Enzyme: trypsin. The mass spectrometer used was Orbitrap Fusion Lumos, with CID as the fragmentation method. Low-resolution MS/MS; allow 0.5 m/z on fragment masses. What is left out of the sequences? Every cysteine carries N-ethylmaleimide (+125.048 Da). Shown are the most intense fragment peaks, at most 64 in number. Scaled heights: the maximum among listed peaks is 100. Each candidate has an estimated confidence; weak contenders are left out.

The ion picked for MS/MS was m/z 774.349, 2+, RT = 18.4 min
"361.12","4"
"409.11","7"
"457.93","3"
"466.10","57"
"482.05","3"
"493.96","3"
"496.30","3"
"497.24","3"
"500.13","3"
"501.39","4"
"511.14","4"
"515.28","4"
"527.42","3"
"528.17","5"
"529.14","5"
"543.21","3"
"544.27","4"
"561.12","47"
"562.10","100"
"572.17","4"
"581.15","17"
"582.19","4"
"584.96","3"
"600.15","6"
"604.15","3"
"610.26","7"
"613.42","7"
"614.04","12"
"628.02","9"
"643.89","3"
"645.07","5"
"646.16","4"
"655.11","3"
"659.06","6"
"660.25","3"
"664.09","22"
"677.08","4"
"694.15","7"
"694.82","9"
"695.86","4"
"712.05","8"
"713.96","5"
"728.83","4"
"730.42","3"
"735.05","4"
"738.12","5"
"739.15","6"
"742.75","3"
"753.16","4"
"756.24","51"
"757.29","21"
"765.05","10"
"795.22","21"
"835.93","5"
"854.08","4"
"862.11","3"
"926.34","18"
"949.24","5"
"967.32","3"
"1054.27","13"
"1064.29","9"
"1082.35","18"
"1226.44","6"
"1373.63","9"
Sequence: GYTGDQMTLDGPHR
Est. probability: 99%
Runners-up: none found
Theoretical neutral mass: 1546.6834 Da
Matched intensity: 40%
Termini: one end was not made by the enzyme
Order not shown by the fragments: G1-Y2, G4-D5, P12-H13
Assigned peaks: 409.11 -> y_3; 466.10 -> y_4; 581.15 -> y_5; 694.15 -> y_6; 795.22 -> y_7; 926.34 -> y_8; 1054.27 -> y_9; 1226.44 -> y_11; 614.04 -> y_11++; 664.09 -> y_12++; 493.96 -> b_5; 753.16 -> b_7; 854.08 -> b_8; 967.32 -> b_9; 1082.35 -> b_10; 1373.63 -> b_13; 361.12 -> b_4-H2O; 604.15 -> b_6-H2O; 949.24 -> b_9-H2O; 1064.29 -> b_10-H2O; 765.05 -> parent-H2O++; 582.19 -> y_5 13C